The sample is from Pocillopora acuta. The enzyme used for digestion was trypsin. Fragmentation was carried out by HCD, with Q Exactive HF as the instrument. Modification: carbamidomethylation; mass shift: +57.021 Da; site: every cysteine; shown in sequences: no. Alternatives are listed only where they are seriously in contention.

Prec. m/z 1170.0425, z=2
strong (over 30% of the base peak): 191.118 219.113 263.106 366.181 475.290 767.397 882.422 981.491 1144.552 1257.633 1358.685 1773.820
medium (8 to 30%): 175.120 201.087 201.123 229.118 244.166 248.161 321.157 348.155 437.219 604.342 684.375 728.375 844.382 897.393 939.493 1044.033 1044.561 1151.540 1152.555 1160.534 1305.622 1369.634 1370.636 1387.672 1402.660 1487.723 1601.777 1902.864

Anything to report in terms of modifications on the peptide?
No, there is none to report.

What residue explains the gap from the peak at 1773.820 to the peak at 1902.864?
The difference is 129.044, which corresponds to glutamate (E), residue mass 129.043.

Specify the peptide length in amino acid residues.
20 residues long.

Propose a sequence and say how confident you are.
AFFAEGDNETLYVDYENITK, probability 99%

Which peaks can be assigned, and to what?
191.118	a2
201.087	int. AE
219.113	b2
248.161	y2
348.155	int. FAE
366.181	b3
437.219	b4
475.290	y4
767.397	y6
882.422	y7
981.491	y8
1144.552	y9
1257.633	y10
1358.685	y11
1487.723	y12
1601.777	y13
1773.820	y15
1902.864	y16

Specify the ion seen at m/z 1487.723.
m/z 1487.723 is labelled y12, which refers to the last 12 residues (ETLYVDYENITK), charge 1+.